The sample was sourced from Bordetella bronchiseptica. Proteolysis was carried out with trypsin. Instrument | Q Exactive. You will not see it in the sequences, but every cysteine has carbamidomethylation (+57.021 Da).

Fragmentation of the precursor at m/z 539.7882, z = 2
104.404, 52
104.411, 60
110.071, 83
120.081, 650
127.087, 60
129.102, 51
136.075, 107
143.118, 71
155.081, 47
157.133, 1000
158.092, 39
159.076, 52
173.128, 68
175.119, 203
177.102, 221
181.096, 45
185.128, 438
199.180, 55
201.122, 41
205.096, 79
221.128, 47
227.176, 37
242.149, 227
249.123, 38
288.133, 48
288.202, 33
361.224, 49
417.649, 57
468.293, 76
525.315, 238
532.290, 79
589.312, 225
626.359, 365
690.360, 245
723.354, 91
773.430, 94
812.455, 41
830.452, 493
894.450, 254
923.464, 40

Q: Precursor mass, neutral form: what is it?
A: The neutral mass is 1077.562 Da, from (m/z − 1.00728) × 2.

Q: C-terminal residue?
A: Residue: arginine (R).

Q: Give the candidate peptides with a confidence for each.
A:
1) ALGFTGPM[Oxidation]LR, probability 99%

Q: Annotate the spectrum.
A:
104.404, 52 ?
104.411, 60 ?
110.071, 83 ?
120.081, 650 imm. F
127.087, 60 int GP-CO
129.102, 51 ?
136.075, 107 ?
143.118, 71 ?
155.081, 47 int GP
157.133, 1000 a2
158.092, 39 y1-NH3
159.076, 52 int TG
173.128, 68 ?
175.119, 203 y1
177.102, 221 int GF-CO
181.096, 45 ?
185.128, 438 b2
199.180, 55 ?
201.122, 41 ?
205.096, 79 int GF
221.128, 47 int FT-CO
227.176, 37 ?
242.149, 227 b3
249.123, 38 int FT
288.133, 48 ?
288.202, 33 y2
361.224, 49 ?
417.649, 57 ?
468.293, 76 y4-CH4SO
525.315, 238 y5-CH4SO
532.290, 79 y4
589.312, 225 y5
626.359, 365 y6-CH4SO
690.360, 245 y6
723.354, 91 ?
773.430, 94 y7-CH4SO
812.455, 41 ?
830.452, 493 y8-CH4SO
894.450, 254 y8
923.464, 40 ?